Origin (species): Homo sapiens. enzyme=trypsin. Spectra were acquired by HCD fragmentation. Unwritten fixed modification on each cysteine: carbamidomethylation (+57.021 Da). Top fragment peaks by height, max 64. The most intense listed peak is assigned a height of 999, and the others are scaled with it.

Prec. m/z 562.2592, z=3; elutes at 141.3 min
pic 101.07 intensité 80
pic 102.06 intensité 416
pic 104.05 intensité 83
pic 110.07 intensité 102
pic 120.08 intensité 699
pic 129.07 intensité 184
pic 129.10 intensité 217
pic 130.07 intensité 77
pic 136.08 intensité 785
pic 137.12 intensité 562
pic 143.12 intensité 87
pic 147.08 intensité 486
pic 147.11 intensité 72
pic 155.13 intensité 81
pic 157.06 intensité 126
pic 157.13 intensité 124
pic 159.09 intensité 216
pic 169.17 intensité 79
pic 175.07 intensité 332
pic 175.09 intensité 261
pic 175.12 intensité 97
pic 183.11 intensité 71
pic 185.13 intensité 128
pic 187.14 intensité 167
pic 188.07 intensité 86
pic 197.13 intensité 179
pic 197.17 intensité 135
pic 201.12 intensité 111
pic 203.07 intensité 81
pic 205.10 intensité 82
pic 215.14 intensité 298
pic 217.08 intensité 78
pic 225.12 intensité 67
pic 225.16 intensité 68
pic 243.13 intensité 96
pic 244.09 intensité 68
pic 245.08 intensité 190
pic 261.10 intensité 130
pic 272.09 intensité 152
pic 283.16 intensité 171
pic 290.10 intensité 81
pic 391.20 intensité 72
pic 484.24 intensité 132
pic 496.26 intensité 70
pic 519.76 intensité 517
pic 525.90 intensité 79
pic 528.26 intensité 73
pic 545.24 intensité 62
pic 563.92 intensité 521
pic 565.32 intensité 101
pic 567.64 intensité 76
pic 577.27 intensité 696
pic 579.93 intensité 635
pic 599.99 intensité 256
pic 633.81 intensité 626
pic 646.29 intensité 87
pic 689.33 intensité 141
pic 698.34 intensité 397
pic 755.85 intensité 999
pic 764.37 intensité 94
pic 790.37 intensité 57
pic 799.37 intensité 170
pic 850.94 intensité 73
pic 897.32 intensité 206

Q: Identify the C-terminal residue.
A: Arginine, R.

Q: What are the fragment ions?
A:
102.06,Imm-E
120.08,Imm-F
147.08,a2+
157.06,b2-H2O+
159.09,Imm-W
175.07,b2+
175.12,y1+
203.07,int. SD
215.14,int. EL-CO
217.08,int. TD
225.12,int. EL-H2O
243.13,int. EL
245.08,int. DE
272.09,b3-H2O+
283.16,y4++
290.10,b3+
391.20,y6++
484.24,y7++
519.76,y8++
565.32,y4+
577.27,y9++
633.81,y10++
689.33,y11-H2O++
698.34,y11++
755.85,y12++
764.37,y6-NH3+
790.37,y13-H2O++
799.37,y13++

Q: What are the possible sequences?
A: SSDELDAWTDFRSR
Chance of being right: 99%
Lower-ranked matches: none